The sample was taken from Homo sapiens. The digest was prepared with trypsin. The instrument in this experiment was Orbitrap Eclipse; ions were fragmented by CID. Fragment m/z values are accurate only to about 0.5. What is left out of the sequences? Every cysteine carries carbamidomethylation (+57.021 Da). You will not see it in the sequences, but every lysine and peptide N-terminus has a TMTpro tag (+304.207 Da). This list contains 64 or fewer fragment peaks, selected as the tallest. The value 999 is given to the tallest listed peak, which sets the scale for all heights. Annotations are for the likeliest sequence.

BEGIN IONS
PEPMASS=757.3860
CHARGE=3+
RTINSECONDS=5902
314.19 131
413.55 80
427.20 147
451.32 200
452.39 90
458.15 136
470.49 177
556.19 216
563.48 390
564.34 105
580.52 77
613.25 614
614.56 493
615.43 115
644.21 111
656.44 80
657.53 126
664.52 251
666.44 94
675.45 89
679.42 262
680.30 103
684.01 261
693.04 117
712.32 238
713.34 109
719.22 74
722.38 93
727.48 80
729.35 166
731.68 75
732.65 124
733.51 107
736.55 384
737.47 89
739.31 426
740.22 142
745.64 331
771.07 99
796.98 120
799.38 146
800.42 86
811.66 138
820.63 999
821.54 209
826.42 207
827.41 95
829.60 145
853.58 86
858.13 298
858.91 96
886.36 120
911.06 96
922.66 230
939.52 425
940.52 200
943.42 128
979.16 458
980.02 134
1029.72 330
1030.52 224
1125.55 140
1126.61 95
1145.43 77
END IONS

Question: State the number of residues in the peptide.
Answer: The peptide is 19 residues long.

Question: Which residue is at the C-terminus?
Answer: Histidine (H)

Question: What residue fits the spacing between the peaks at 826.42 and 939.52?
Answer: Difference 113.10, in line with leucine or isoleucine (L/I) (residue mass 113.08).

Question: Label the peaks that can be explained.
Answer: y_3 at 314.19 | y_4 at 427.20 | y_5 at 556.19 | y_6 at 613.25 | y_7 at 712.32 | y_8 at 799.38 | y_9 at 886.36 | y_10 at 943.42 | y_12 at 1145.43 | y_13²⁺ at 666.44 | b_4 at 679.42 | b_5 at 826.42 | b_6 at 939.52 | b_7 at 1125.55 | b_7²⁺ at 563.48 | b_9²⁺ at 664.52 | b_10²⁺ at 693.04 | b_11²⁺ at 736.55 | b_13²⁺ at 829.60 | b_14²⁺ at 858.13 | b_15²⁺ at 922.66 | b_16²⁺ at 979.16 | b_17²⁺ at 1029.72 | b_10-H2O²⁺ at 684.01 | b_11-H2O²⁺ at 727.48 | b_12-H2O²⁺ at 771.07 | b_13-H2O²⁺ at 820.63 | b_4+i at 680.30 | y_7+i at 713.34 | y_8+i at 800.42 | b_5+i at 827.41 | b_6+i at 940.52 | b_7+i at 1126.61

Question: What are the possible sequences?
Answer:
1. FGAVFLWDSGSSVGEITGH	0.99

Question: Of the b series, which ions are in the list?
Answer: b4, b5, b6, b7, b9, b10, b11, b13, b14, b15, b16 and b17.

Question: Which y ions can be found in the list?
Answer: y3, y4, y5, y6, y7, y8, y9, y10, y12 and y13.